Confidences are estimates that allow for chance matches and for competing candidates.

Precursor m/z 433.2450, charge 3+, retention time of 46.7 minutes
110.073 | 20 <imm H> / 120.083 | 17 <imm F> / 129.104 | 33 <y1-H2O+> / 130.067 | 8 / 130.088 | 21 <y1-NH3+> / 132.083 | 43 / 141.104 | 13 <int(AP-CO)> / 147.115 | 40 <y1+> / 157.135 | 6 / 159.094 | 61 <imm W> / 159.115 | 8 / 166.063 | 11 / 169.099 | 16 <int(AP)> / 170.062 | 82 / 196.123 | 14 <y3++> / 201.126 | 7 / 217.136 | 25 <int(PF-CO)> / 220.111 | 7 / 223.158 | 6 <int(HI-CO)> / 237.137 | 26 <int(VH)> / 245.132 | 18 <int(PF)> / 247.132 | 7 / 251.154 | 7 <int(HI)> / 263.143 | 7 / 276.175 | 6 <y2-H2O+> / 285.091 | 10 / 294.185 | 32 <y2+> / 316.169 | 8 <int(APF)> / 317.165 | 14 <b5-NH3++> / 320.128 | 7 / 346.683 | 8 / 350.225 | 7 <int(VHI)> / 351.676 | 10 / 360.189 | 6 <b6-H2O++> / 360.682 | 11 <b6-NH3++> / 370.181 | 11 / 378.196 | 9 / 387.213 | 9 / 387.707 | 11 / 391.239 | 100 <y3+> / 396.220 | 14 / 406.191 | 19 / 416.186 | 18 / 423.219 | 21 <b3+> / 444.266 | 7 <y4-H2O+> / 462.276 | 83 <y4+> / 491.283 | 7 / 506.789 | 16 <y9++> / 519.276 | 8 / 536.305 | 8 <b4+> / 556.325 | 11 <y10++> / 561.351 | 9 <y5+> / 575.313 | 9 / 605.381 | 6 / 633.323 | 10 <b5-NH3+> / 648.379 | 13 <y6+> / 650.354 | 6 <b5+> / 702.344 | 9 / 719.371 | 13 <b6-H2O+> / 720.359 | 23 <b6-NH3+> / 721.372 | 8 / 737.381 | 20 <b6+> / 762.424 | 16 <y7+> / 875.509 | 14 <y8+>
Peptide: WVHINSVAPFK (prob. 0.99)
PTMs: none; Formula: C63H92N16O14; Theoretical neutral mass: 1296.6979 Da; Mass error: +11.8 ppm; Cleavages seen: 10 of 10; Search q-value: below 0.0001; Neutral mass: 1296.713 Da; Order not shown by the fragments: none

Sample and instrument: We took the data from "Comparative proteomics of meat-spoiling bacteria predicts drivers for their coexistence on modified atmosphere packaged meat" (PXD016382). Cleavage enzyme: trypsin. For these measurements the instrument was Q Exactive HF-X and fragmentation was done by HCD.